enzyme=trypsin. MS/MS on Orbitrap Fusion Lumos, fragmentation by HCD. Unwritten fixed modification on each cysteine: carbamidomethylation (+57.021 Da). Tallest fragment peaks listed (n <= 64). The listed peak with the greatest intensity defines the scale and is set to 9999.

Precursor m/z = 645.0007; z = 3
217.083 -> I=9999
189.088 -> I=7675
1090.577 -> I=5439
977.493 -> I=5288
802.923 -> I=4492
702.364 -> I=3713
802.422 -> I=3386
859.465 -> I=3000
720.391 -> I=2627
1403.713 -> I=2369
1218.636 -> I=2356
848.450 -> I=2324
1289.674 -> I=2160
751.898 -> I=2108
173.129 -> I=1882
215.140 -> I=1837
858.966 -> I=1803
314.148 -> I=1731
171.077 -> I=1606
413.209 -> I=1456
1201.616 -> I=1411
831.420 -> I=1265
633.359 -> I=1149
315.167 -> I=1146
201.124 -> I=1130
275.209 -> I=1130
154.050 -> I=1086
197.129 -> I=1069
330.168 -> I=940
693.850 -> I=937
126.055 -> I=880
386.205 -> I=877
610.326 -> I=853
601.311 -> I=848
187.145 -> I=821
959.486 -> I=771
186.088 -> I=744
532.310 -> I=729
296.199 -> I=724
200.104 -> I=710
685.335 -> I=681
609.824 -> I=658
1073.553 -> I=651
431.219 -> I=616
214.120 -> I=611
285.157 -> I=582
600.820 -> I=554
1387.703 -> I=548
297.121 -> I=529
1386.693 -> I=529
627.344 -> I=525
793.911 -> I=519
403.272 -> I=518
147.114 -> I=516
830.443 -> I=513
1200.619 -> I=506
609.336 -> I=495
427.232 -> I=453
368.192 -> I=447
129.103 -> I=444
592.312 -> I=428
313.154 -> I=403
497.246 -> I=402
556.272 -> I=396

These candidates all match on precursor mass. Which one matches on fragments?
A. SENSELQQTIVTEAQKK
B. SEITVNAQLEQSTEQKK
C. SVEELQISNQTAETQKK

Select B (SEITVNAQLEQSTEQKK).

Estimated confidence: 99%
Fragment assignments: y1 147.114, y2 275.209, y3 403.272, y4 532.310, y5 633.359, y6 720.391, y7 848.450, y8 977.493, y9 1090.577, y10 1218.636, y10^2+ 609.824, y11 1289.674, y12 1403.713, y12^2+ 702.364, y13^2+ 751.898, y14^2+ 802.422, y15^2+ 858.966, b2 217.083, b3 330.168, b4 431.219, y1-H2O 129.103, y7-H2O 830.443, y7-NH3 831.420, y8-H2O 959.486, y9-NH3 1073.553, y10-H2O 1200.619, y10-NH3 1201.616, y10-H2O^2+ 600.820, y10-NH3^2+ 601.311, y12-NH3 1386.693, y12-NH3^2+ 693.850, y14-NH3^2+ 793.911, b4-H2O 413.209, a2 189.088, int. TV-CO 173.129, int. NA 186.088, int. IT-CO 187.145, int. IT-H2O 197.129, int. AQ 200.104, int. TV 201.124, int. VN 214.120, int. IT 215.140, int. VNA 285.157, int. NAQ 314.148, int. TVN 315.167, int. EQK-H2O 368.192, int. EQK 386.205, int. NAQL 427.232, y10^2+ M+1 610.326, y14^2+ M+1 802.923, y15^2+ M+1 859.465, y12-NH3 M+1 1387.703